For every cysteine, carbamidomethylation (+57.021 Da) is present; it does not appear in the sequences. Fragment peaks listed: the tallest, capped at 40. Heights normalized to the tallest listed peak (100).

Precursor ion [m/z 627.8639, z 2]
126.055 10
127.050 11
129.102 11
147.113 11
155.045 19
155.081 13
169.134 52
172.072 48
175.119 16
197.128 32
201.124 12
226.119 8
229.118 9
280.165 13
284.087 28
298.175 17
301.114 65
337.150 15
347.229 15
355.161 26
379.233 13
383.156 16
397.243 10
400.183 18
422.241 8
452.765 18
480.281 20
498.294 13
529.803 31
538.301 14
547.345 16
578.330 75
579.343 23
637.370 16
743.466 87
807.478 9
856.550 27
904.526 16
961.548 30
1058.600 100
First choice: VPPGPGLVYVTR (99%)
PTMs: none; Mass error: +0.0 ppm; Intensity explained: 45%; Protein match: Alpha-L-iduronidase (IDUA, P35475); Location: 463-474; Taxon: Homo sapiens; Measured neutral mass: 1253.713 Da
Ions assigned:
mz,ion
155.081,PG internal
169.134,a2
175.119,y1
197.128,b2
201.124,VT internal
422.241,PGPGL internal
452.765,y8^2
529.803,y10^2
538.301,y4
578.330,y11^2
637.370,y5
807.478,y7
904.526,y8
961.548,y9
1058.600,y10

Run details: The sample comes from Homo sapiens. Recorded for this sample: material: primary macrophages; treatment: influenza A virus infection (H3N2 Udorn); time: 6 h; extract: phosphopeptide enrichment (iron affinity); method: Q Exactive positive DDA top10 HCD, 110 min gradient. Fragmentation = HCD.